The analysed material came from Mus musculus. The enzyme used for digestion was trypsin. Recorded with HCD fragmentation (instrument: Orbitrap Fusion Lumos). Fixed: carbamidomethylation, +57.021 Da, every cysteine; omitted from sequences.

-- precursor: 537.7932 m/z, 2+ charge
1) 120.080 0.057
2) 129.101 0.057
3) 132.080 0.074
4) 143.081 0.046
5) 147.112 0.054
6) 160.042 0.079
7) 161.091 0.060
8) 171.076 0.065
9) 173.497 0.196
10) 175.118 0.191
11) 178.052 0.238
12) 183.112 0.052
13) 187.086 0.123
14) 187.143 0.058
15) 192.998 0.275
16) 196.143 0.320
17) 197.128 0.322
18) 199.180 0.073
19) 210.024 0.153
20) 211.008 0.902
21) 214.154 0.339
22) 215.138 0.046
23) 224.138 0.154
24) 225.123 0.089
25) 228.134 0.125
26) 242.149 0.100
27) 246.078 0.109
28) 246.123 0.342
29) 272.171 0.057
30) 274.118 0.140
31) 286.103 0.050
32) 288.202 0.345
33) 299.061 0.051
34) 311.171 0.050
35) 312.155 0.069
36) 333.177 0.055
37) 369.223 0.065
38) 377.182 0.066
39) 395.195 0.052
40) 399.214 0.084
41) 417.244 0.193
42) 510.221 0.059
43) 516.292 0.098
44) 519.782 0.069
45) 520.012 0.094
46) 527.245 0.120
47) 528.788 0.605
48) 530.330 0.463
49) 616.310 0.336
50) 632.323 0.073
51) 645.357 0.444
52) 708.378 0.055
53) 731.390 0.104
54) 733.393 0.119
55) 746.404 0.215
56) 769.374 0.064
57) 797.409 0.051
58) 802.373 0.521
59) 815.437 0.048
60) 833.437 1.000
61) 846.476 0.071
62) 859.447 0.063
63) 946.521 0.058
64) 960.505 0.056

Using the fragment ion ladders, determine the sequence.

The uncharged mass of the precursor at m/z 537.7932 (2+) is 1073.572 Da.

y fragments, read from the C-terminus, starting with one water and one proton (19.018):
y1 175.118: +156.100 = R
y2 288.202: +113.084 = L/I
y3 417.244: +129.042 = E
y4 530.330: +113.086 = L/I
y5 645.357: +115.027 = D
y6 746.404: +101.047 = T
y7 833.437: +87.033 = S
y8 946.521: +113.084 = L/I
From the final y ion to the full peptide (MH+): 128.06 = Q

The match is QLSTDLELR (calculated mass 1073.572 Da). Caveat: nothing in these steps tells L from I.

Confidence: very strong, 99%
Peak annotations:
mz,ion
833.437,y7
528.788,prec-H2O^2
530.330,y4
645.357,y5
288.202,y2
214.154,a2
746.404,y6
417.244,y3
175.118,y1
224.138,b2-H2O
527.245,b5-H2O
242.149,b2
225.123,b2-NH3
312.155,b3-NH3
769.374,b7-H2O
946.521,y8
311.171,b3-H2O